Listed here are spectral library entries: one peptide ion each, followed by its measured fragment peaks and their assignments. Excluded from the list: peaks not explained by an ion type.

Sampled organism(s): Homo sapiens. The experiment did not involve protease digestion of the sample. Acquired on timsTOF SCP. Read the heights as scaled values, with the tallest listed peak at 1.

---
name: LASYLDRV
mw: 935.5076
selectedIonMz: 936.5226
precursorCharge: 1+
msms:
  - mz: 223.109
    intensity: 0.09
    annotation: "internal SY-CO"
  - mz: 251.104
    intensity: 0.09
    annotation: "internal SY"
  - mz: 272.163
    intensity: 0.16
    annotation: "b3"
  - mz: 274.189
    intensity: 0.67
    annotation: "y2"
  - mz: 322.142
    intensity: 0.06
    annotation: "internal ASY"
  - mz: 364.189
    intensity: 0.06
    annotation: "internal SYL"
  - mz: 389.219
    intensity: 0.31
    annotation: "y3"
  - mz: 392.183
    intensity: 0.09
    annotation: "internal YLD"
  - mz: 407.235
    intensity: 0.15
    annotation: "a4"
  - mz: 417.216
    intensity: 0.29
    annotation: "b4-H2O"
  - mz: 435.225
    intensity: 0.21
    annotation: "b4"
  - mz: 479.213
    intensity: 0.05
    annotation: "internal SYLD"
  - mz: 485.275
    intensity: 0.35
    annotation: "y4-NH3"
  - mz: 502.306
    intensity: 0.17
    annotation: "y4"
  - mz: 520.318
    intensity: 0.21
    annotation: "a5"
  - mz: 530.295
    intensity: 0.06
    annotation: "b5-H2O"
  - mz: 548.306
    intensity: 0.22
    annotation: "b5"
  - mz: 648.338
    intensity: 0.31
    annotation: "y5-NH3"
  - mz: 663.336
    intensity: 0.28
    annotation: "b6"
  - mz: 665.362
    intensity: 0.14
    annotation: "y5"
  - mz: 734.398
    intensity: 0.05
    annotation: "y6-H2O"
  - mz: 735.367
    intensity: 0.27
    annotation: "y6-NH3"
  - mz: 752.397
    intensity: 0.22
    annotation: "y6"
  - mz: 791.446
    intensity: 0.18
    annotation: "a7"
  - mz: 802.413
    intensity: 0.43
    annotation: "b7-NH3"
  - mz: 819.438
    intensity: 1.00
    annotation: "b7"
Est. probability: 99%

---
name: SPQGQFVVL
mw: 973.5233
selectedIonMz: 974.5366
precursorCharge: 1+
msms:
  - mz: 312.234
    intensity: 0.02
    annotation: "y3-H2O"
  - mz: 313.148
    intensity: 0.02
    annotation: "b3"
  - mz: 333.162
    intensity: 0.03
    annotation: "internal GQF"
  - mz: 411.202
    intensity: 0.21
    annotation: "internal PQGQ"
  - mz: 432.229
    intensity: 0.12
    annotation: "internal GQFV"
  - mz: 461.211
    intensity: 0.03
    annotation: "internal QGQF"
  - mz: 477.309
    intensity: 0.03
    annotation: "y4"
  - mz: 480.229
    intensity: 0.03
    annotation: "b5-H2O"
  - mz: 481.205
    intensity: 0.09
    annotation: "b5-NH3"
  - mz: 498.233
    intensity: 0.50
    annotation: "b5"
  - mz: 558.269
    intensity: 0.18
    annotation: "internal PQGQF"
  - mz: 617.308
    intensity: 0.33
    annotation: "a6"
  - mz: 645.300
    intensity: 0.81
    annotation: "b6"
  - mz: 657.343
    intensity: 0.16
    annotation: "internal PQGQFV"
  - mz: 716.376
    intensity: 0.23
    annotation: "a7"
  - mz: 727.347
    intensity: 0.08
    annotation: "b7-NH3"
  - mz: 744.372
    intensity: 1.00
    annotation: "b7"
  - mz: 790.449
    intensity: 0.07
    annotation: "y7"
  - mz: 815.443
    intensity: 0.16
    annotation: "a8"
  - mz: 825.435
    intensity: 0.16
    annotation: "b8-H2O"
  - mz: 843.442
    intensity: 0.56
    annotation: "b8"
  - mz: 887.509
    intensity: 0.06
    annotation: "y8"
Est. probability: 99%